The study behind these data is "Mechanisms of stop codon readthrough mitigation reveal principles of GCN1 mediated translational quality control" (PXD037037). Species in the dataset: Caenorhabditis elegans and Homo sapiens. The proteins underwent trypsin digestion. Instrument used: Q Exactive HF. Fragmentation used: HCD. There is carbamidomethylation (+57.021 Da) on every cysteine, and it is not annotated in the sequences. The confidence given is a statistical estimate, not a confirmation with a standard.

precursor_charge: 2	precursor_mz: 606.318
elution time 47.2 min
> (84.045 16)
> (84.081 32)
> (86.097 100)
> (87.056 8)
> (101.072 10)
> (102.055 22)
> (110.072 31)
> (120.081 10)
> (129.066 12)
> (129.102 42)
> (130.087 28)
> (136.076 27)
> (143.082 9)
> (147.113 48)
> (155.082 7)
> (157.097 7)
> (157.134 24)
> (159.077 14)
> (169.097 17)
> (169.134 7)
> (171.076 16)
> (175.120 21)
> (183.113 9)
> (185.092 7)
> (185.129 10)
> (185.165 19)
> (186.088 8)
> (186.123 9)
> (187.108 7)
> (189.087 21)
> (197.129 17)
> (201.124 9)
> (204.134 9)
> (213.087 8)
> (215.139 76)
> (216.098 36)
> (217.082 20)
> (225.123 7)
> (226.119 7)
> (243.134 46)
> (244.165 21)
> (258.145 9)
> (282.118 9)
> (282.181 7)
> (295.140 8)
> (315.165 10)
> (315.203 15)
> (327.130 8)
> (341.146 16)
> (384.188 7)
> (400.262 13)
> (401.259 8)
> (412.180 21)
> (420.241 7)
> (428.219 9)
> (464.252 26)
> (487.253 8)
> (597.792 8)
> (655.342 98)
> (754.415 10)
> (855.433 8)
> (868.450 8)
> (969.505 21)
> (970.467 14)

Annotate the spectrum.
| m/z | ion |
|---|---|
| 147.113 | y1 +K |
| 244.165 | y2 +P |
| 315.203 | y3 +A |
| 487.253 | y5 +GD |
| 655.342 | y7 +PA |
| 754.415 | y8 +V |
| 868.450 | y9 +N |
| 969.505 | y10 +T |
| 243.134 | b2 +IE |
| 129.102 | y1-H2O |
| 130.087 | y1-NH3 |
| 225.123 | b2-H2O |
| 215.139 | a2 |
| 101.072 | internal AG-CO |
| 129.066 | internal AG |
| 169.097 | internal PA |
| 169.134 | internal VP-CO |
| 197.129 | internal VP |
| 216.098 | internal TN |
| 226.119 | internal PAG |
| 315.165 | internal TNV |
| 341.146 | internal PAGD |
| 412.180 | internal PAGDA |
| 84.045 | Imm-E-H2O |
| 84.081 | Imm-K-NH3 |
| 86.097 | Imm-L/I |
| 87.056 | Imm-N |
| 102.055 | Imm-E |

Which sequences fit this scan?
IETNVPAGDAPK - very strong, 99%

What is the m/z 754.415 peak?
The peak at m/z 754.415 is assigned to y8, which represents the last 8 residues (VPAGDAPK), charge 1+.

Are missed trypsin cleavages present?
No site was missed.

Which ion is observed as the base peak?
m/z 86.097, ion Imm-L/I, the immonium ion of leucine or isoleucine.

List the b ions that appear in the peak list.
b2.